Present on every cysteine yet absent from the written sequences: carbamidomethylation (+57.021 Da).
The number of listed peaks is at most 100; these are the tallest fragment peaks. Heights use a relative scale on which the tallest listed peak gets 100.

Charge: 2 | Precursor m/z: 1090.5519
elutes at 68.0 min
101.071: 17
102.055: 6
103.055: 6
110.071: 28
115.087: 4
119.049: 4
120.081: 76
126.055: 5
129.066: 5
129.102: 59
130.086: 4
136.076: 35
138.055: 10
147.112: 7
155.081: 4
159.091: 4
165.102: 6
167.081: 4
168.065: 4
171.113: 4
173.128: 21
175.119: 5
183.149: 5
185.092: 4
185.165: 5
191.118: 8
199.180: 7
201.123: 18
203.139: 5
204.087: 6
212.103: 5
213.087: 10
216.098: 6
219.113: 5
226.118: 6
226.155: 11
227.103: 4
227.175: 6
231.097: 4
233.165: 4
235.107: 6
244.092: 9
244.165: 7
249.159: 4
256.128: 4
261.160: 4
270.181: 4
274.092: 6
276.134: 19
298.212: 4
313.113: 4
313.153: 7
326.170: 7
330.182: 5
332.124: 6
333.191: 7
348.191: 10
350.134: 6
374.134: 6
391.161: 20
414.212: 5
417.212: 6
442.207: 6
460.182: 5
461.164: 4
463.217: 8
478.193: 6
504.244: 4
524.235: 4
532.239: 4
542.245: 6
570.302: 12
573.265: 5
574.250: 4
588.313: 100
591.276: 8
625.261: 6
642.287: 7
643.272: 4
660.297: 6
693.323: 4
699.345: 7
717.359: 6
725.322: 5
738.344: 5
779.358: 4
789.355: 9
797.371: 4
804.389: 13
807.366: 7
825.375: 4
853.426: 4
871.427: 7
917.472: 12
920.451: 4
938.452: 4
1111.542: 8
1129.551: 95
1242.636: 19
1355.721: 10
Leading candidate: SIFQDSFLIPDISEPGTWK (prob. 99%)
Chemical formula: C102H150N22O31 | Share of listed intensity explained: 70% | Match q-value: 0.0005 | Specificity: one end was not made by the enzyme | Order not fixed by the main ion series: S1-I2, Q4-D5, S6-F7, P10-D11, P15-T17
Interpreted peaks: 101.071 imm Q; 102.055 imm E; 120.081 imm F; 129.102 y_1-18; 130.086 y_1-17; 147.112 y_1; 155.081 internal PG; 159.091 imm W; 173.128 a_2; 185.092 internal PD-28; 199.180 internal LI-28; 201.123 b_2; 213.087 internal PD; 216.098 internal QD-28; 227.103 internal EP; 227.175 internal LI; 233.165 internal IF-28; 235.107 internal SF; 244.092 internal QD; 256.128 internal PGT; 261.160 internal IF; 276.134 internal FQ; 326.170 internal IPD; 330.182 b_3-18; 332.124 internal DSF-18; 333.191 y_2; 348.191 b_3; 350.134 internal DSF; 391.161 internal FQD; 417.212 y_3-17; 442.207 internal PGTW; 463.217 internal DSFL; 478.193 internal FQDS; 504.244 internal IFQD; 542.245 internal PDISE; 570.302 y_5-18; 573.265 b_5-18; 574.250 b_5-17; 588.313 y_5; 591.276 b_5; 660.297 b_6-18; 699.345 y_6-18; 717.359 y_6; 804.389 y_7; 807.366 b_7-18; 825.375 b_7; 917.472 y_8; 920.451 b_8-18; 938.452 b_8; 1111.542 y_10-18; 1129.551 y_10; 1242.636 y_11; 1355.721 y_12

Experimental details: enzyme=trypsin. The mass spectrometer used for acquisition was Q Exactive HF-X.